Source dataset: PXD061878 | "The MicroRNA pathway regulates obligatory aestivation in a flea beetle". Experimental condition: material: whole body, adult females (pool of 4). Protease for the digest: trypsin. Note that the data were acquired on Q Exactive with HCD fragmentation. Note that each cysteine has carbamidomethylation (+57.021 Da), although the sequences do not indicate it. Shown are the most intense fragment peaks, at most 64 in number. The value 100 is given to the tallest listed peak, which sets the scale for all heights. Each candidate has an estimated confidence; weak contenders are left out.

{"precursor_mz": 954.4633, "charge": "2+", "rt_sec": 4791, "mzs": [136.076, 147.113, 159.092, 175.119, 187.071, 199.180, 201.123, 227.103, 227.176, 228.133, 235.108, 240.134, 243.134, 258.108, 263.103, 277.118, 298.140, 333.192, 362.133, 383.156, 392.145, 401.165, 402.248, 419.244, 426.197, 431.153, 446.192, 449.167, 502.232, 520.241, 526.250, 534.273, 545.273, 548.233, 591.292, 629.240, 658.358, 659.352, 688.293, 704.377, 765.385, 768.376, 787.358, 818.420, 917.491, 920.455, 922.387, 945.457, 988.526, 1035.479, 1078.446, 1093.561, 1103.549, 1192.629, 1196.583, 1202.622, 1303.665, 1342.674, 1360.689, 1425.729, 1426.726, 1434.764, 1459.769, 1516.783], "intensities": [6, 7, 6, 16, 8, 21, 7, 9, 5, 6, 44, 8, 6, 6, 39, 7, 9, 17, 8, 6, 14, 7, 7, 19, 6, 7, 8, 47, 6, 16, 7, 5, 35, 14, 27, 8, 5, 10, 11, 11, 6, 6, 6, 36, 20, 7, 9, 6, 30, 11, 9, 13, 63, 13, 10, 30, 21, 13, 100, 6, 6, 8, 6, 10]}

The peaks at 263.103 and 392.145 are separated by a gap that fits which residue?
The spacing comes out at 129.042. That corresponds to glutamate (E), residue mass 129.043.

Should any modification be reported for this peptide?
No.

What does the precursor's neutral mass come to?
The value is 1906.912 Da, the product of (m/z − 1.00728) and 2.

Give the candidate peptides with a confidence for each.
DFEGVGTVDAVNLGDMLR (0.99)

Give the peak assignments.
175.119 is y1 | 419.244 is y3 | 534.273 is y4 | 591.292 is y5 | 704.377 is y6 | 818.420 is y7 | 917.491 is y8 | 988.526 is y9 | 1103.549 is y10 | 1202.622 is y11 | 1303.665 is y12 | 1360.689 is y13 | 1459.769 is y14 | 1516.783 is y15 | 263.103 is b2 | 392.145 is b3 | 449.167 is b4 | 548.233 is b5 | 1342.674 is y13-H2O | 431.153 is b4-H2O | 688.293 is b7-H2O | 787.358 is b8-H2O | 235.108 is a2 | 520.241 is a5 | 945.457 is precursor-H2O++ | 187.071 is internal EG | 201.123 is internal TV | 228.133 is internal NL | 277.118 is internal FE